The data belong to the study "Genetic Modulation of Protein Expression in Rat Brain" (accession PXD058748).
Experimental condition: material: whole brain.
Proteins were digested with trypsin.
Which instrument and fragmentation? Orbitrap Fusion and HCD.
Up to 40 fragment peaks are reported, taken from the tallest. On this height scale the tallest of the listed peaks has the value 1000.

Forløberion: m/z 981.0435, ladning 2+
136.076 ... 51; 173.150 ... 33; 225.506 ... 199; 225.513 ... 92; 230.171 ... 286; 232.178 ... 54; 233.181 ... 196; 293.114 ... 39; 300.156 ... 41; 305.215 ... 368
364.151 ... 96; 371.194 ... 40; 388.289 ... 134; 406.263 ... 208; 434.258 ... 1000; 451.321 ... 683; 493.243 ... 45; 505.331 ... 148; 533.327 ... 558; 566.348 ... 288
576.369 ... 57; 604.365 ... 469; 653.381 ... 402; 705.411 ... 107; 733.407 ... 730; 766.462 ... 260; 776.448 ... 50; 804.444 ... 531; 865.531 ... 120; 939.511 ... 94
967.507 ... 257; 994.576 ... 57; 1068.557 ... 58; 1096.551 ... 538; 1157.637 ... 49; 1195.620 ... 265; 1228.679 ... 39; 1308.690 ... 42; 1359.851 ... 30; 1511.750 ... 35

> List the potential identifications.
  [+304.2071]-EVAEAYEVLSDK[+304.2071] (secure, 99%)

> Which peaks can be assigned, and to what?
136.076,imm. Y
293.114,internal-YE
300.156,internal-VAE
305.215,intact tag
364.151,internal-EAY
371.194,internal-VAEA
406.263,a1
434.258,b1
451.321,y1
505.331,a2
533.327,b2
566.348,y2
576.369,a3
604.365,b3
653.381,y3
705.411,a4
733.407,b4
766.462,y4
776.448,a5
804.444,b5
865.531,y5
939.511,a6
967.507,b6
994.576,y6
1068.557,a7
1096.551,b7
1157.637,y7
1195.620,b8
1228.679,y8

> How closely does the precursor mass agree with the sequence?
Calculation gives m/z 981.0398, hence an error of +3.8 ppm.